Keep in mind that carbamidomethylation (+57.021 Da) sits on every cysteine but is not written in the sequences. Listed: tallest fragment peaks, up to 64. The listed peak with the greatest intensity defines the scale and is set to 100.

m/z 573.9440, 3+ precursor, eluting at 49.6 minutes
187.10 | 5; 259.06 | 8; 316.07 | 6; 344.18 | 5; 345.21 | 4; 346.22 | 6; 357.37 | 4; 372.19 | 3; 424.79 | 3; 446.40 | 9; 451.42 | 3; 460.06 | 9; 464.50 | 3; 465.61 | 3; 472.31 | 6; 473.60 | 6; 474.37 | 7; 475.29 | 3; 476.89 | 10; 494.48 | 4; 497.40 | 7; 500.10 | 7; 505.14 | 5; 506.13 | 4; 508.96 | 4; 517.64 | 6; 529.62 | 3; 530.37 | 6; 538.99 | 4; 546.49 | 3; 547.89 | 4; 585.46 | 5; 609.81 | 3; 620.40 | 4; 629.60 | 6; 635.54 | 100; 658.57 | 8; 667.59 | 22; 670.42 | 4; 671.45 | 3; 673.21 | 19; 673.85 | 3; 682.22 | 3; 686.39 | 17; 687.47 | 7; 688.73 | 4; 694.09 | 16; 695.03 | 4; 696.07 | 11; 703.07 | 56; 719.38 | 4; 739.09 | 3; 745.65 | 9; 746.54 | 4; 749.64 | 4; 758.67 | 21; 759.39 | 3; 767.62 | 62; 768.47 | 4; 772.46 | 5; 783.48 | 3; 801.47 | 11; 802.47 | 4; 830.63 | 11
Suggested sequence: DAEADRNFDTLDLPK (confidence 0.99)
Chemical formula: C73H114N20O28 | Monoisotopic mass: 1718.8111 Da | Precursor mass error: -0.6 ppm | Bonds covered: 9 of 14 | Observed mass: 1718.810 Da
Identified fragments:
187.10 | 5 <b2>; 259.06 | 8 <?>; 316.07 | 6 <b3>; 344.18 | 5 <?>; 345.21 | 4 <?>; 346.22 | 6 <?>; 357.37 | 4 <y3>; 372.19 | 3 <?>; 424.79 | 3 <?>; 446.40 | 9 <?>; 451.42 | 3 <?>; 460.06 | 9 <b8^2+>; 464.50 | 3 <?>; 465.61 | 3 <?>; 472.31 | 6 <y4>; 473.60 | 6 <?>; 474.37 | 7 <?>; 475.29 | 3 <?>; 476.89 | 10 <?>; 494.48 | 4 <?>; 497.40 | 7 <?>; 500.10 | 7 <?>; 505.14 | 5 <?>; 506.13 | 4 <?>; 508.96 | 4 <?>; 517.64 | 6 <?>; 529.62 | 3 <?>; 530.37 | 6 <?>; 538.99 | 4 <?>; 546.49 | 3 <?>; 547.89 | 4 <?>; 585.46 | 5 <y5>; 609.81 | 3 <?>; 620.40 | 4 <?>; 629.60 | 6 <?>; 635.54 | 100 <?>; 658.57 | 8 <y11-H2O^2+ or b6>; 667.59 | 22 <y11^2+>; 670.42 | 4 <?>; 671.45 | 3 <?>; 673.21 | 19 <?>; 673.85 | 3 <?>; 682.22 | 3 <?>; 686.39 | 17 <y6>; 687.47 | 7 <y6 M+1>; 688.73 | 4 <?>; 694.09 | 16 <y12-H2O^2+>; 695.03 | 4 <?>; 696.07 | 11 <?>; 703.07 | 56 <y12^2+>; 719.38 | 4 <?>; 739.09 | 3 <?>; 745.65 | 9 <?>; 746.54 | 4 <?>; 749.64 | 4 <?>; 758.67 | 21 <y13-H2O^2+>; 759.39 | 3 <?>; 767.62 | 62 <y13^2+>; 768.47 | 4 <?>; 772.46 | 5 <b7>; 783.48 | 3 <?>; 801.47 | 11 <y7>; 802.47 | 4 <y7 M+1>; 830.63 | 11 <?>

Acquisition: The material is from Rattus norvegicus. The study characterises AMPA receptor complexes containing the auxiliary subunit GSG1L in rat brain. GSG1L-containing complexes were affinity purified from solubilized brain membranes of wild-type rats with three anti-GSG1L antibodies, with GSG1L knockout brain as negative control, and co-purified proteins were quantified by LC-MS/MS. Digestion of the proteins employed trypsin. Instrument used: LTQ Orbitrap Elite. The fragment scans are low resolution (about ±0.5 m/z).